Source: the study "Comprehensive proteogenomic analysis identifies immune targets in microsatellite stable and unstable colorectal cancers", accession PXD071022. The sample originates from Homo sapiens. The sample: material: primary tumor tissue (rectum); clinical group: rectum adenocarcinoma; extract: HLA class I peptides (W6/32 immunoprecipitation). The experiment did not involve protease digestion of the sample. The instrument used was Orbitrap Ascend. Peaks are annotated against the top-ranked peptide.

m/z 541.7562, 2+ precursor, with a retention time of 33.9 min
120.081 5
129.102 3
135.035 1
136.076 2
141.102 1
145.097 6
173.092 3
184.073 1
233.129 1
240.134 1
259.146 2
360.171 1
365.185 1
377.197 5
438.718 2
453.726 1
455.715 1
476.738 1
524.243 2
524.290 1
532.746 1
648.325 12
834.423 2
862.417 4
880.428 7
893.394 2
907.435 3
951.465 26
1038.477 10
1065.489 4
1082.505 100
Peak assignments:
y3 +RAM: 377.197
y5 +RD: 648.325
y7^2 +FD: 455.715
b2 +TA: 173.092
b7: 862.417
y3-17: 360.171
y7-17: 893.394
a2: 145.097
a7: 834.423
parent-18^2: 532.746
parent: 1082.505
Imm-F: 120.081
First choice: TAFDRDRAM (99%)
Modified residues: none
Intensity explained: 67%
Bonds covered: 4 of 8
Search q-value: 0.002
Protein's organism: Homo sapiens
Observed mass: 1081.498 Da